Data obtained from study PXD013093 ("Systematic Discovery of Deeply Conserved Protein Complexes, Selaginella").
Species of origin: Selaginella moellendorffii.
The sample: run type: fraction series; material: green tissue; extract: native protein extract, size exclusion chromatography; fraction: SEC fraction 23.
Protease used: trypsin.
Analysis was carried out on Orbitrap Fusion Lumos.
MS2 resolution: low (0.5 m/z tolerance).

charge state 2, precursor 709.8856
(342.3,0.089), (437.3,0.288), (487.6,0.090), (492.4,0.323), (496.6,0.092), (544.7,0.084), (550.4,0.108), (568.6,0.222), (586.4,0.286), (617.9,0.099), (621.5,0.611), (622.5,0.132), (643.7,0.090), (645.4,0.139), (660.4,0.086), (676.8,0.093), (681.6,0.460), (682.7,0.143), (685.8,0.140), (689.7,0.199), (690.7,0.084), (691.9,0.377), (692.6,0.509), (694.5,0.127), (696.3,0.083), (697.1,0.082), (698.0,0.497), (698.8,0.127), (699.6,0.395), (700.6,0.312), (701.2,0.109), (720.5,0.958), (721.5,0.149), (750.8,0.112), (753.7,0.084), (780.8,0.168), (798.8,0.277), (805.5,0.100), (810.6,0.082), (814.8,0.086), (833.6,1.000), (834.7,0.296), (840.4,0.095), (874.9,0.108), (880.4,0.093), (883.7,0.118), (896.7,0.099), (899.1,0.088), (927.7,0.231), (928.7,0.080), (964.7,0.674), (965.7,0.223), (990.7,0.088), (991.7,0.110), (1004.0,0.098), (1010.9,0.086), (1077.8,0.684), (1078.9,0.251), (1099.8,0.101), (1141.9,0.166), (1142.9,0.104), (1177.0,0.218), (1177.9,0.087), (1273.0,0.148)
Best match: ELVLMLVEDVMK
Reliability: 0.99
Runners-up: none close
Modifications: none | Formula: C63H111N13O19S2 | Calculated mass: 1417.7561 Da | Matched intensity: 64% | Bonds covered: 9 of 11 | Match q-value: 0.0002 | Observed mass: 1417.757 Da
Explained peaks:
(342.3,0.089) [b3], (437.3,0.288) [b4-H2O], (487.6,0.090) [?], (492.4,0.323) [y4], (496.6,0.092) [?], (544.7,0.084) [?], (550.4,0.108) [?], (568.6,0.222) [b5-H2O], (586.4,0.286) [b5], (617.9,0.099) [?], (621.5,0.611) [y5], (622.5,0.132) [y5 iso1], (643.7,0.090) [?], (645.4,0.139) [?], (660.4,0.086) [?], (676.8,0.093) [?], (681.6,0.460) [b6-H2O], (682.7,0.143) [b6-H2O iso1], (685.8,0.140) [?], (689.7,0.199) [?], (690.7,0.084) [?], (691.9,0.377) [?], (692.6,0.509) [?], (694.5,0.127) [?], (696.3,0.083) [?], (697.1,0.082) [?], (698.0,0.497) [?], (698.8,0.127) [?], (699.6,0.395) [b6], (700.6,0.312) [?], (701.2,0.109) [precursor-H2O 2+], (720.5,0.958) [y6], (721.5,0.149) [y6 iso1], (750.8,0.112) [?], (753.7,0.084) [?], (780.8,0.168) [b7-H2O], (798.8,0.277) [b7], (805.5,0.100) [?], (810.6,0.082) [?], (814.8,0.086) [?], (833.6,1.000) [y7], (834.7,0.296) [y7 iso1], (840.4,0.095) [?], (874.9,0.108) [?], (880.4,0.093) [?], (883.7,0.118) [?], (896.7,0.099) [?], (899.1,0.088) [?], (927.7,0.231) [b8], (928.7,0.080) [b8 iso1], (964.7,0.674) [y8], (965.7,0.223) [y8 iso1], (990.7,0.088) [?], (991.7,0.110) [?], (1004.0,0.098) [?], (1010.9,0.086) [?], (1077.8,0.684) [y9], (1078.9,0.251) [y9 iso1], (1099.8,0.101) [?], (1141.9,0.166) [b10], (1142.9,0.104) [b10 iso1], (1177.0,0.218) [y10], (1177.9,0.087) [y10 iso1], (1273.0,0.148) [b11]